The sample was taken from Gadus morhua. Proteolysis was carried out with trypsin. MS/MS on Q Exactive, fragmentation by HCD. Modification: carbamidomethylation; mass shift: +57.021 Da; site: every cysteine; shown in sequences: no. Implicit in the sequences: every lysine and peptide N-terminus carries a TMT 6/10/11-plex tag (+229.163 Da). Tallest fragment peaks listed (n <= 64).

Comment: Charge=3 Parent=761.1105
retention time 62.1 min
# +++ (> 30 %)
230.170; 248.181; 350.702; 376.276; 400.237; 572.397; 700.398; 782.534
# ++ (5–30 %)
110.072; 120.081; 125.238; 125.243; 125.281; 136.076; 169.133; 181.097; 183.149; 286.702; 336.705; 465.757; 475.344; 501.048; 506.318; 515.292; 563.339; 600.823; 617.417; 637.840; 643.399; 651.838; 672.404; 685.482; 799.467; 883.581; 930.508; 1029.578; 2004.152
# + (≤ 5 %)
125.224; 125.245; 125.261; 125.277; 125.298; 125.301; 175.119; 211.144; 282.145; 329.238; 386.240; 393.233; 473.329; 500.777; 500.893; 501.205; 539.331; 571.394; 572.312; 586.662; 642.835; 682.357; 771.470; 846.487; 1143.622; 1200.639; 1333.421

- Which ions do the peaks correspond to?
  {"572.397": "y3", "376.276": "y1", "230.170": "whole tag", "350.702": "b4(2+)", "782.534": "y5", "400.237": "b5(2+)", "700.398": "b4", "110.072": "imm H", "799.467": "b5", "136.076": "imm Y", "465.757": "b6(2+)", "563.339": "b3", "930.508": "b6", "183.149": "int PL-CO", "685.482": "y4", "286.702": "y3(2+)", "1029.578": "b7", "672.404": "a4", "600.823": "b9(2+)", "506.318": "b2", "475.344": "y2", "515.292": "b7(2+)", "883.581": "y6", "1143.622": "b8", "211.144": "int PL", "572.312": "b8(2+)", "771.470": "a5", "393.233": "b1", "1200.639": "b9"}

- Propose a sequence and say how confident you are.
  YLGHVMVNGPTTPLPVK - near certain